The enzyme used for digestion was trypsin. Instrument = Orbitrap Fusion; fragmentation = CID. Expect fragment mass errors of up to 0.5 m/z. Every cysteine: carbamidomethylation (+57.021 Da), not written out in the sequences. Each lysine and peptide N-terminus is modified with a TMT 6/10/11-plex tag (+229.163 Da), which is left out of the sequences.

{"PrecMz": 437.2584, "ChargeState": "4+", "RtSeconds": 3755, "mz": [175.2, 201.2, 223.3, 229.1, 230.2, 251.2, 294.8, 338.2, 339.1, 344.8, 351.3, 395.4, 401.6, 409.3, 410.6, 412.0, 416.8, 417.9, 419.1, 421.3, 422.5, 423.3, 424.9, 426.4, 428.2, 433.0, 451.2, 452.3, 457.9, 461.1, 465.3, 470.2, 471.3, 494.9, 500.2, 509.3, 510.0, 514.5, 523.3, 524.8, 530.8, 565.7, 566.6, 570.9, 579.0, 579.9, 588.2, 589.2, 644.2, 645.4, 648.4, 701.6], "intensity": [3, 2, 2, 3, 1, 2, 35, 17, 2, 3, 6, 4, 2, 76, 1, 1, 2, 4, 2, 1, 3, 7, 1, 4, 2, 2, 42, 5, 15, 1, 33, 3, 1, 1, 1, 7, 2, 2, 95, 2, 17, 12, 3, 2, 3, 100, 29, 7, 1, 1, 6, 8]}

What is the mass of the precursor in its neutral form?
Take the m/z, subtract 1.00728, multiply what remains by 4, and you get 1745.004 Da.

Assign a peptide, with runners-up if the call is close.
1. TKEPMIHIYR - 99%

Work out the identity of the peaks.
175.2 = y1 +R, 338.2 = y2 +Y, 451.2 = y3 +I, 588.2 = y4 +H, 294.8 = y4++, 701.6 = y5 +I, 351.3 = y5++, 465.3 = y7++ +PM, 344.8 = b2++ +TK, 409.3 = b3++ +E, 457.9 = b4++ +P, 523.3 = b5++ +M, 579.9 = b6++ +I, 648.4 = b7++ +H, 452.3 = y3 isotope, 589.2 = y4 isotope

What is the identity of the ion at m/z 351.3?
The ion at m/z 351.3 is y5++, corresponding to the last 5 residues (IHIYR), charge 2+.